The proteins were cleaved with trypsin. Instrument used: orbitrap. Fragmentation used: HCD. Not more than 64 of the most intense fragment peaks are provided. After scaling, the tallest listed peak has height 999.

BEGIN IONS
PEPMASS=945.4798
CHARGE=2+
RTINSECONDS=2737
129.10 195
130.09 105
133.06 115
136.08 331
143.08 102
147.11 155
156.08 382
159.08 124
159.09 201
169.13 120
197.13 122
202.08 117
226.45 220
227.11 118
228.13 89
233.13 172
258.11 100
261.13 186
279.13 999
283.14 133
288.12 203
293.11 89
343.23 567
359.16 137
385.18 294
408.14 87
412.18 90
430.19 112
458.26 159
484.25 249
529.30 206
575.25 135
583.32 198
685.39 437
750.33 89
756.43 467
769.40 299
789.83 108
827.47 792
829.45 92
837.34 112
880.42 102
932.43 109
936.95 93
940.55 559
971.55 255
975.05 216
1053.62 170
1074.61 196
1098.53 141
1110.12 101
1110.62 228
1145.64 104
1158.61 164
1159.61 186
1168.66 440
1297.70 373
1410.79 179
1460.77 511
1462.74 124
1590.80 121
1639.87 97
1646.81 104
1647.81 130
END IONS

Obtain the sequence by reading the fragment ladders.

Precursor m/z 945.4798 at 2+ works out to 1888.945 Da neutral mass.

y series, read from the C-terminus, beginning at water plus a proton (19.018):
y1 147.11: +128.09 = K
y3 343.23: +196.12 = a gap that may be P + V (this step gives no order)
y4 458.26: +115.03 = D
y5 529.30: +71.04 = A
y? 685.39: +156.09 = a gap that may be R, or G + V (this step gives no order)
y? 756.43: +71.04 = A
y? 827.47: +71.04 = A
y? 940.55: +113.08 = L/I
y? 1168.66: +228.11 = a gap that may be D + L/I, or E + V, or M + P (this step gives no order)
y? 1297.70: +129.04 = E
y? 1460.77: +163.07 = Y
y? 1646.81: +186.04 = a stretch of undetermined residues
Beyond the last y ion, up to the whole peptide (MH+): 243.14 = a gap that may be R + S (this step gives no order)

b ions read from the N-terminal end; the starting point is a proton (1.007):
b2 143.08: +142.07 = a gap consistent with A + A
b? 430.19: +287.11 = a gap that may be T + W (this step gives no order)
b? 837.34: +407.15 = a stretch of undetermined residues

b 143.08 plus y 1646.81 differs from the neutral mass plus two protons by 101.07 = T
b 837.34 plus y 1168.66 differs from the neutral mass plus two protons by 115.04 = D
b 837.34 plus y 940.55 differs from the neutral mass plus two protons by 113.07 = L/I

Sequence with mass gaps: {142.07}T{186.04}YEDLLAA{156.09}AD{196.12}K. Mass does not tell L from I, so L stands for either.

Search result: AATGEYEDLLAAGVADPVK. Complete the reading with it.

AA accounts for the 142.07 gap (calc. 142.074).
GE accounts for the 186.04 gap (calc. 186.064).
GV accounts for the 156.09 gap (calc. 156.090).
PV accounts for the 196.12 gap (calc. 196.121).
Total: 1888.942 Da calculated, 1888.945 Da from the precursor.

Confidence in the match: 99%
Peak assignments: 147.11 [y1], 343.23 [y3], 458.26 [y4], 529.30 [y5], 685.39 [y7], 756.43 [y8], 827.47 [y9], 940.55 [y10], 1168.66 [y12], 1297.70 [y13], 1460.77 [y14], 1646.81 [y16], 143.08 [b2], 430.19 [b5], 837.34 [b8], 129.10 [y1-H2O], 130.09 [y1-NH3], 283.14 [b4-H2O], 412.18 [b5-H2O], 575.25 [b6-H2O], 159.08 [internal TG], 169.13 [internal PV-CO], 197.13 [internal PV], 228.13 [internal AGV], 288.12 [internal TGE], 359.16 [internal ATGE], 408.14 [internal YED], 136.08 [Y immonium], 1647.81 [y16 isotope]